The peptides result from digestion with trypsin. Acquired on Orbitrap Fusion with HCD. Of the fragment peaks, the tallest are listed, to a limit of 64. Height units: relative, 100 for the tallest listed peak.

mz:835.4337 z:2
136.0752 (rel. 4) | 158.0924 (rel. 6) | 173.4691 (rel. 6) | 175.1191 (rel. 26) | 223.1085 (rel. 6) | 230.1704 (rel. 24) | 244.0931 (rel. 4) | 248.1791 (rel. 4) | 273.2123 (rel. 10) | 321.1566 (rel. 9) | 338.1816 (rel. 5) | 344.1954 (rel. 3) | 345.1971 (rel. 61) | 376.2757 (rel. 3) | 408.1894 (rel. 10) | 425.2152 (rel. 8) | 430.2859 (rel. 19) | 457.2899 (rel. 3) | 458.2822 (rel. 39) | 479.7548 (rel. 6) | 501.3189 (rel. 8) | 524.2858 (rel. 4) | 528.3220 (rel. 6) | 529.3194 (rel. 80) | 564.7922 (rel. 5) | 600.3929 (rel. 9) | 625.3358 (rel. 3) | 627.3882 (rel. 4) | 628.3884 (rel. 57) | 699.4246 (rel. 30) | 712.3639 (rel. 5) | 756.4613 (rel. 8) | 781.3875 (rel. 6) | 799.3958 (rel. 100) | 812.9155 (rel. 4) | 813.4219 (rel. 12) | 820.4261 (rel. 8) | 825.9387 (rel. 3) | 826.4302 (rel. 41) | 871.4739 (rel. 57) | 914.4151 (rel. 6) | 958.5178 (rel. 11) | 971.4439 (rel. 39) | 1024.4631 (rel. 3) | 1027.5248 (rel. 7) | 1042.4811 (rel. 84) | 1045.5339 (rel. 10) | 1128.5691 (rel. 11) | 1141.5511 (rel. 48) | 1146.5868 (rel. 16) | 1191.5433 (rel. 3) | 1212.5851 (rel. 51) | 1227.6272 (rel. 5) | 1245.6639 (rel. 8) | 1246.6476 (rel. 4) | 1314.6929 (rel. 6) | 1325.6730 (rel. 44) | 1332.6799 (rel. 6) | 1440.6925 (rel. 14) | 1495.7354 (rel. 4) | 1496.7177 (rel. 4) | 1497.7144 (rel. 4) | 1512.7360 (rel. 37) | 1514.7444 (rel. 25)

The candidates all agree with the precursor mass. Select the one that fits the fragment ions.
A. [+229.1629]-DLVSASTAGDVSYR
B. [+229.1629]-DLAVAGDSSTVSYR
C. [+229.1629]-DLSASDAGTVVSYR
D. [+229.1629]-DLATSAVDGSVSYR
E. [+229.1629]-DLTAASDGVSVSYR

B fits best. Match counts for b and y ions: 12 for A, 23 for B, 12 for C, 14 for D and 12 for E.

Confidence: very strong
Peak identities:
  175.1191 y1
  338.1816 y2
  425.2152 y3
  524.2858 y4
  625.3358 y5
  712.3639 y6
  799.3958 y7
  914.4151 y8
  971.4439 y9
  1042.4811 y10
  1141.5511 y11
  1212.5851 y12
  1325.6730 y13
  345.1971 b1
  458.2822 b2
  529.3194 b3
  628.3884 b4
  699.4246 b5
  871.4739 b7
  1045.5339 b9
  1146.5868 b10
  1245.6639 b11
  1332.6799 b12
  158.0924 y1-NH3
  321.1566 y2-NH3
  408.1894 y3-NH3
  781.3875 y7-H2O
  1024.4631 y10-H2O
  1027.5248 b9-H2O
  1128.5691 b10-H2O
  430.2859 a2
  501.3189 a3
  600.3929 a4
  826.4302 p-H2O 2+
  244.0931 internal-AGD
  136.0752 immonium Y
  230.1704 tag ion